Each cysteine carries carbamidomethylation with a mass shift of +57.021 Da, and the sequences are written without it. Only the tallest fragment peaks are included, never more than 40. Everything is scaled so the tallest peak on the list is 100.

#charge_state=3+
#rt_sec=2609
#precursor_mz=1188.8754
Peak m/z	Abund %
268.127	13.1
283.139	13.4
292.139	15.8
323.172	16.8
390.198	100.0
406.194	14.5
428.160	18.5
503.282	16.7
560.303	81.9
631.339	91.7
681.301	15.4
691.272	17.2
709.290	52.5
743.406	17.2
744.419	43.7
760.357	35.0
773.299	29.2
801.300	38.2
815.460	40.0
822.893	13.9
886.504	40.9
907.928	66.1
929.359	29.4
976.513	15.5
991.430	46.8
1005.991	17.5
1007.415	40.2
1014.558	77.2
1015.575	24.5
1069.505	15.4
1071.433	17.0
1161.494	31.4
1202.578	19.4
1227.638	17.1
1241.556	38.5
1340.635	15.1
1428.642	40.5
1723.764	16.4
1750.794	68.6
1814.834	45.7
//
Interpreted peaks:
390.20: y4
503.28: y5 +I
560.30: y6 +G
631.34: y7 +A
744.42: y8 +I
815.46: y9 +A
886.50: y10 +A
1014.56: y12 +GA
822.89: y18 2+
1814.83: y20 +P[Oxidation]G
907.93: y20 2+
1202.58: y27 2+
709.29: b8
1007.42: b11 +P[Oxidation]GQ
1161.49: b13 +PG
1750.79: b20
691.27: b8-H2O
268.13: int(GPP[Oxidation])
283.14: int(GQP)
292.14: int(PGH)
323.17: int(PPGA)
428.16: int(P[Oxidation]GPC)
Top hit: GSEGSPGHP[Oxidation]GQPGPP[Oxidation]GPPGAP[Oxidation]GPCCGGVGAAAIAGIGGEK (0.10); or GSEGSPGHP[Oxidation]GQPGPPGPP[Oxidation]GAP[Oxidation]GPCCGGVGAAAIAGIGGEK (0.10); or GSEGSPGHPGQP[Oxidation]GPP[Oxidation]GPPGAP[Oxidation]GPCCGGVGAAAIAGIGGEK (0.05); or GSEGSPGHPGQP[Oxidation]GPPGPP[Oxidation]GAP[Oxidation]GPCCGGVGAAAIAGIGGEK (0.05)
Localization is not certain.
Precursor neutral mass: 3563.604 Da

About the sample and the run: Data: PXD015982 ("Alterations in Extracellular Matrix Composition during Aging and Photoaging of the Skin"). The biological material was derived from Homo sapiens. Conditions of this sample: material: skin, hip. The proteins underwent trypsin digestion. Data acquired on LTQ Orbitrap Velos.